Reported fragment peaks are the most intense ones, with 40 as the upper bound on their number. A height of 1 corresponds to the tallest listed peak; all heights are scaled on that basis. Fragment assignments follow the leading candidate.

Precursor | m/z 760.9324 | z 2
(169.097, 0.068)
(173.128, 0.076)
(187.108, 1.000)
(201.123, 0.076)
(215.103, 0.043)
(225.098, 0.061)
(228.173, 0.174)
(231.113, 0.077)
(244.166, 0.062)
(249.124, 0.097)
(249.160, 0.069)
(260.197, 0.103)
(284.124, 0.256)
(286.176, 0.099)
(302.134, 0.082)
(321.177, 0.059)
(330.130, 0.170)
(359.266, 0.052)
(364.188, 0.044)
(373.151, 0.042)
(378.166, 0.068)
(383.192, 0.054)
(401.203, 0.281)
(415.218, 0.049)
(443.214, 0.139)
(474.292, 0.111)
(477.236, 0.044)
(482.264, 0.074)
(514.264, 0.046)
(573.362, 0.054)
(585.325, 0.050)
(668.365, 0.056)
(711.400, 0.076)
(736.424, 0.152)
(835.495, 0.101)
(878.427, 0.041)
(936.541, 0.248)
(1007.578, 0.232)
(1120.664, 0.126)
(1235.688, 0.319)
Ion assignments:
mz,ion
260.197,y2
359.266,y3
474.292,y4
573.362,y5
736.424,y6
835.495,y7
936.541,y8
1007.578,y9
1120.664,y10
1235.688,y11
711.400,y12(2+)
286.176,b2
401.203,b3
585.325,b5
383.192,b3-H2O
668.365,b6-H2O
173.128,int TV-CO
187.108,int VD-CO
201.123,int TV
215.103,int VD
302.134,int K(cm)D
364.188,int TVY
378.166,int YVD
415.218,int K(cm)DL
477.236,int VYVD
Candidates, best first:
#1 VK(cm)DLATVYVDVLK	0.75
#2 something unlisted	0.25
Observed mass: 1519.850 Da

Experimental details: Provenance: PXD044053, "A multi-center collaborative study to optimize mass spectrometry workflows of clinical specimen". The material is from Homo sapiens. Enzyme used for proteolysis: trypsin. Method used for fragmentation: HCD.